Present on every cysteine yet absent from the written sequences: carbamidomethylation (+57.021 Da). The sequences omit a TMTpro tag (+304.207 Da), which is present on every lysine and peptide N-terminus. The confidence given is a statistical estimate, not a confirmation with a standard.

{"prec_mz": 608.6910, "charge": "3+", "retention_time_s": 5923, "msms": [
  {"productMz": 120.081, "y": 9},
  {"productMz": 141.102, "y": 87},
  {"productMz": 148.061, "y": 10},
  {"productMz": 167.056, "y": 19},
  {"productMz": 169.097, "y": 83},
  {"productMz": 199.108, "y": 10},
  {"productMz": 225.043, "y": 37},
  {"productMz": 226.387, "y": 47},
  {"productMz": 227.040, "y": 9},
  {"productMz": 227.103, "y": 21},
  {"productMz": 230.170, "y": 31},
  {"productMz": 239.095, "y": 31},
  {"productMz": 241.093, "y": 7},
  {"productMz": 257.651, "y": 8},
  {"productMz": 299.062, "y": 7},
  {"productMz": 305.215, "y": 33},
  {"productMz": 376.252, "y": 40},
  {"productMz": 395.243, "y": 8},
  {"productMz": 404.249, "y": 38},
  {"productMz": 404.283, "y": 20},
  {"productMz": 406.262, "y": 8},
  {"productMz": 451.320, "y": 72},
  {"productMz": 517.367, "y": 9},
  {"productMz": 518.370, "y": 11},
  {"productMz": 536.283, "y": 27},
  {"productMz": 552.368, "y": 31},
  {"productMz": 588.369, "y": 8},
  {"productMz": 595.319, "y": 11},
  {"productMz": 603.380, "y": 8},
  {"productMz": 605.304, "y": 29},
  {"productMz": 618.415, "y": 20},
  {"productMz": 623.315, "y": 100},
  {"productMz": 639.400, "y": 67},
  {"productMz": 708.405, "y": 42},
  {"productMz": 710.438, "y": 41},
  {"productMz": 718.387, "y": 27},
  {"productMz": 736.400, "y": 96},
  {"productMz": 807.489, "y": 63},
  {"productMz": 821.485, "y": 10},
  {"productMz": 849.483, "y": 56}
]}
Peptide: ACSLLPAPASTK (very strong, 99%)
Modifications: only the fixed ones
Error: +2.2 ppm
Explained intensity: 75%
Source protein: Prosaposin (Psap, P10960)
Residues: 344-355
Residues whose order the peaks leave open: P6-A7
Interpreted peaks: 451.32 (y(1)), 552.37 (y(2)), 639.40 (y(3)), 710.44 (y(4)), 807.49 (y(5)), 404.25 (y(5)(2+)), 376.25 (b(1)), 536.28 (b(2)), 623.32 (b(3)), 736.40 (b(4)), 849.48 (b(5)), 395.24 (y(5)-18(2+)), 605.30 (b(3)-18), 718.39 (b(4)-18), 595.32 (a(3)), 708.41 (a(4)), 821.49 (a(5)), 141.10 (int PA-28), 169.10 (int PA), 305.22 (intact tag)

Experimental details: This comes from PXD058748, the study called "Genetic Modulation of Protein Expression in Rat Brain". Organism: Rattus norvegicus. Conditions of this sample: material: whole brain. Proteins were cut into peptides with trypsin. The mass spectrometer used was Orbitrap Fusion, with HCD as the fragmentation method.